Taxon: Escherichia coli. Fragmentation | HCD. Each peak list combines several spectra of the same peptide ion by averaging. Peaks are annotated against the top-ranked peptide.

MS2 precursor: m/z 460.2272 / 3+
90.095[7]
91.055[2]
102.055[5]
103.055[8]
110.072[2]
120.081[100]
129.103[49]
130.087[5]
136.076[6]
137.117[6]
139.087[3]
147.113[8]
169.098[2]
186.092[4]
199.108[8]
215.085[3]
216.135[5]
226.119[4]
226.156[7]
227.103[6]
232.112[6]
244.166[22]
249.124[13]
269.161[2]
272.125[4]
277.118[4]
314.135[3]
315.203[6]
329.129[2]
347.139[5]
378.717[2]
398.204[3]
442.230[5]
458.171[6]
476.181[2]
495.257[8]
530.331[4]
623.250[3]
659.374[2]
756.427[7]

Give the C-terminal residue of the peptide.
Lysine (K).

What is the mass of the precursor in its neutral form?
M = (m/z − 1.00728) × 3 = 1377.660 Da.

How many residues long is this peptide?
12 residues long.

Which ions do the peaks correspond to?
147.113: y1+ +K, 244.166: y2+ +P, 315.203: y3+ +A, 530.331: y5+ +SK, 659.374: y6+ +E, 756.427: y7+ +P, 378.717: y7++, 277.118: b2+ +FE, 623.250: b5+ +CKD, 129.103: y1-H2O+, 130.087: y1-NH3+, 226.156: y2-H2O+, 249.124: a2+, 169.098: int(AP), 199.108: int(PE-CO), 216.135: int(SK), 227.103: int(PE), 232.112: int(CK), 314.135: int(PES), 347.139: int(CKD), 442.230: int(PESK), 476.181: int(ECKD), 102.055: E immonium, 120.081: F immonium

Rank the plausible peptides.
1. FECKDPESKAPK - confident, 99%

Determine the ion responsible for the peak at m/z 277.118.
The m/z 277.118 peak is b2+, meaning the first 2 residues (FE), charge 1+.

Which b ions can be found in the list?
b2 and b5.

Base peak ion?
Peak at m/z 120.081, assigned F immonium: the immonium ion of phenylalanine.